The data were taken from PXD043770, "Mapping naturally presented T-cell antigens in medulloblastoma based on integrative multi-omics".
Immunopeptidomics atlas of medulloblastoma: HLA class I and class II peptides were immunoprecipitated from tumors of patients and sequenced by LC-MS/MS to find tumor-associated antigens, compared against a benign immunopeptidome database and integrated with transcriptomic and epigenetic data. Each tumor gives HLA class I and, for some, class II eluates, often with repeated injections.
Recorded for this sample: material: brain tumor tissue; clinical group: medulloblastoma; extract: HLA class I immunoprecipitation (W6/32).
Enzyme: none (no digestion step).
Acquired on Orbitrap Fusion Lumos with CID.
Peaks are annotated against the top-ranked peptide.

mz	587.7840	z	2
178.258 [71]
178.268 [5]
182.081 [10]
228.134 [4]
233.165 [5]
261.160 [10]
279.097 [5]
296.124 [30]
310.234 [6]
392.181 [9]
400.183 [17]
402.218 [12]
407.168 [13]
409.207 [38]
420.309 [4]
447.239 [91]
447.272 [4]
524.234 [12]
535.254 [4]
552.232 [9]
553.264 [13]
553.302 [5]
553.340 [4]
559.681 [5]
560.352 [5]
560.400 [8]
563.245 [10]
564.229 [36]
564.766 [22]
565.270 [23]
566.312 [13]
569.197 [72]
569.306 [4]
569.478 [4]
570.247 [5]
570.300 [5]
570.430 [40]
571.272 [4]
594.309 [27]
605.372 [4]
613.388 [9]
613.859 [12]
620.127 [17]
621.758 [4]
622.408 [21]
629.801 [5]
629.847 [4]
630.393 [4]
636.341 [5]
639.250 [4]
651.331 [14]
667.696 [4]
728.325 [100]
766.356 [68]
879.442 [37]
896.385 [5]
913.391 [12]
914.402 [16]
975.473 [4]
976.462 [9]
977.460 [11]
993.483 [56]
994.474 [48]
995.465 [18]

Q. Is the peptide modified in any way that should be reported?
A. No.

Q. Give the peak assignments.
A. 182.081 [y1] | 296.124 [y2] | 409.207 [y3] | 524.234 [y4] | 728.325 [y6] | 914.402 [y7] | 261.160 [b2] | 447.239 [b3] | 594.309 [b4] | 651.331 [b5] | 766.356 [b6] | 879.442 [b7] | 993.483 [b8] | 279.097 [y2-NH3] | 392.181 [y3-NH3] | 563.245 [y5-H2O] | 564.229 [y5-NH3] | 896.385 [y7-H2O] | 975.473 [b8-H2O] | 976.462 [b8-NH3] | 233.165 [a2] | 566.312 [a4] | 228.134 [int LN] | 400.183 [int GDLN]

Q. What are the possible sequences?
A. LFWFGDLNY
Est. probability: 99%
Alternative assignments: none found